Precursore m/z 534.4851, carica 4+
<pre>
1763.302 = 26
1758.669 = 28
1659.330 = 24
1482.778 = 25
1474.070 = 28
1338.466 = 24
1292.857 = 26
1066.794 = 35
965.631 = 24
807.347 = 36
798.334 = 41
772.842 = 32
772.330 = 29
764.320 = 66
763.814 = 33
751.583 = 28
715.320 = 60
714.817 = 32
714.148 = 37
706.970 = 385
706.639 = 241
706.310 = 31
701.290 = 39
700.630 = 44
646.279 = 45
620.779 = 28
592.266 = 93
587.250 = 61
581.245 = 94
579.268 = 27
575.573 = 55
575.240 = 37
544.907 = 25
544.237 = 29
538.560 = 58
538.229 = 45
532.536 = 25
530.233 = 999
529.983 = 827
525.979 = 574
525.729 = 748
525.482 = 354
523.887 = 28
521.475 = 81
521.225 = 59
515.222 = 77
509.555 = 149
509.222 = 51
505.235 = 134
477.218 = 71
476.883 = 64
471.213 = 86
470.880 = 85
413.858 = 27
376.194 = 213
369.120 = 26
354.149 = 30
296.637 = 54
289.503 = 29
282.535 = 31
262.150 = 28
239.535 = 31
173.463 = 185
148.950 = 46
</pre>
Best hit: QASDKEERPSQGDDSENSR
Reliability: 90%
PTMs: none
Formula: C81H131N29O39
Calculated mass: 2133.9159 Da
Error: -2.2 ppm
Share of listed intensity explained: 40%
Cleavages seen: 5 of 18
Observed mass: 2133.911 Da
Order not shown by the fragments: Q1-D13, S18-R19
Peak identities: 262.150 -> y2, 296.637 -> y5++, 354.149 -> y6++, 376.194 -> y3, 476.883 -> b13+++, 477.218 -> b13+++ isotope, 505.235 -> y4, 515.222 -> b14+++, 529.983 -> prec-H2O++++, 530.233 -> prec-NH3++++, 544.237 -> b15+++, 575.240 -> y5-NH3, 587.250 -> b16+++, 592.266 -> y5, 706.310 -> b13-NH3++, 714.817 -> b13++, 763.814 -> b14-NH3++, 772.330 -> b14++

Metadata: The sample derives from Mus musculus. Experimental condition: run type: fraction series; strain: C57BL/6; material: hippocampus; extract: synaptosome fraction; treatment: DSSO cross-linking; fraction: SCX fraction 17. The enzyme used for digestion was trypsin. Measured on LTQ Orbitrap Elite (CID).